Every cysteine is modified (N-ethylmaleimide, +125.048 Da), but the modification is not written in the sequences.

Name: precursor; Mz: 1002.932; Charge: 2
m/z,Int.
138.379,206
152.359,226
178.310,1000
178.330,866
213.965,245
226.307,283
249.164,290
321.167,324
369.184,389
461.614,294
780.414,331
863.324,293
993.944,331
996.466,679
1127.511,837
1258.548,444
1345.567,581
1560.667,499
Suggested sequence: AGQGMNTSMMDTYNLGWK (very likely, 90%)
Modifications: none | Calculated mass: 2003.8540 Da | Share of listed intensity explained: 37% | Backbone bonds with an ion: 5 of 17 | Precursor neutral mass: 2003.849 Da
Fragment annotation: 996.47 -> y8; 1127.51 -> y9; 1258.55 -> y10; 1345.57 -> y11; 1560.67 -> y13

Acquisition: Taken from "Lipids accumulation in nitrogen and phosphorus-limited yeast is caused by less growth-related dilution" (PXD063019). Organisms in this study: Yarrowia lipolytica and Rhodotorula toruloides. Conditions of this sample: strain: IFO0880; material: cells; method: label-free data-dependent acquisition, Orbitrap Fusion Lumos. Enzymatic digestion was performed using trypsin. Tandem mass spectra were obtained by HCD.